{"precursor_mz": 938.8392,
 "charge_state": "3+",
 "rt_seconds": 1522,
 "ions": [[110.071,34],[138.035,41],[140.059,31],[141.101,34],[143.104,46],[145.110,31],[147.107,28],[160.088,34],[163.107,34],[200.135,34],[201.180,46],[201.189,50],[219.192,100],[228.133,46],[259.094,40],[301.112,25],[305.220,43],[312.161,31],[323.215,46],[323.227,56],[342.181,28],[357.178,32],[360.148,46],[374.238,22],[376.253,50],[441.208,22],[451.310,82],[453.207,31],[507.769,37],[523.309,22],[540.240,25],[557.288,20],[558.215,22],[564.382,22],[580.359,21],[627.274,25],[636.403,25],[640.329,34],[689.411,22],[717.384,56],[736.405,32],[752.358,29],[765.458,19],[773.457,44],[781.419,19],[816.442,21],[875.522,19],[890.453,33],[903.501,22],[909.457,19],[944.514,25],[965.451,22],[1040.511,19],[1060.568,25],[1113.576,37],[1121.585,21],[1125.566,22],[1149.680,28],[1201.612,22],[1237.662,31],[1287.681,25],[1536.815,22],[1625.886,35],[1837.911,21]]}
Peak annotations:
y1: 451.31
y3: 636.40
y4: 773.46
y12: 1625.89
y14^2: 944.51
b2: 228.13
b3: 357.18
b5: 557.29
b9-18: 909.46
a2: 200.14
immonium H: 110.07
Suggested sequence: NIETVQGANVYPAAQQMLIHQGK[iTRAQ8plex]
How sure: moderate
Neutral mass: 2813.496 Da

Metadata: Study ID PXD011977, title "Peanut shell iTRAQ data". Source species: Arachis hypogaea. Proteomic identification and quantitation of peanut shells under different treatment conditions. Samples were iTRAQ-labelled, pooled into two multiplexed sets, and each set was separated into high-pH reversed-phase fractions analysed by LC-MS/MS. The sample: run type: fraction series; material: shell; extract: high-pH reversed-phase peptide fraction; itraq channels: mixed treatment conditions. The digesting enzyme was trypsin. Spectrometer: TripleTOF 5600.